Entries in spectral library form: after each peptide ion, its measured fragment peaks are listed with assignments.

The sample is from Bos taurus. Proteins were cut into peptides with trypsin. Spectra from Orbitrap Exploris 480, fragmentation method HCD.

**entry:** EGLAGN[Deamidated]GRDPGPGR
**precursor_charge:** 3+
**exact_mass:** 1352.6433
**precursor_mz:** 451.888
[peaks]
110.07:8
112.09:2 = R-NH3 immonium
120.08:19
129.10:10
130.09:3
132.08:6
133.04:2
136.08:13
141.07:3
143.12:5
147.11:5
148.06:3
158.09:2 = y1-NH3
159.08:5 = a2
167.09:2
169.06:4 = b2-H2O
171.11:3
173.13:10
175.12:11 = y1
177.10:94
177.11:2
179.05:6
187.07:8 = b2
187.11:4
199.18:3
201.12:3
219.15:2
231.15:17
232.14:4 = y2
233.16:2
247.13:7
249.16:3
254.15:5
256.09:2
259.14:7
276.17:100
282.14:5 = b3-H2O
302.65:6
304.17:8
329.16:4 = internal N[Deamidated]GR
351.17:12
364.69:2
365.19:2
365.70:4
401.18:2
402.26:5
406.21:17 = y8(2+)
413.20:2
444.22:3
463.72:5 = y9(2+)
483.27:33 = y5
492.24:17 = y10(2+)
501.20:10
514.26:2
515.26:5
527.75:15 = y11(2+)
572.24:11
579.36:2
604.29:11
612.81:2 = y13(2+)
642.32:4
701.34:6
715.38:2
800.35:3
Certainty: high

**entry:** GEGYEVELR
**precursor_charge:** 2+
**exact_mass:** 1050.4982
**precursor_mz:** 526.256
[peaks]
110.07:4
120.08:19
124.04:2
129.10:11
130.09:9
131.12:2
136.08:11 = Y immonium
141.07:8
141.10:2
147.11:12
155.12:1
156.08:2
159.08:11 = a2
169.13:1
175.12:5 = y1
183.11:2
183.15:1
187.07:8 = b2
187.11:75
193.10:7
197.13:2
200.14:67
201.12:1
211.14:2
221.09:2
226.12:1
228.13:100
244.09:3 = b3
246.18:3
266.16:2
271.18:1 = y2-NH3
282.18:2
288.20:7 = y2
300.19:8
323.21:2
324.19:2
330.68:1
341.22:23
350.13:1
361.15:1
379.16:2
393.25:1
403.25:2
417.25:4 = y3
453.21:1
455.23:2
476.74:2
516.31:9 = y4
517.24:2
517.72:1
531.30:4
627.35:3 = y5-H2O
632.35:4
643.32:2
645.36:15 = y5
660.35:22
702.39:1
727.36:1
779.42:7
790.39:1
807.41:16
865.44:20 = y7
878.49:12
906.48:6
Certainty: high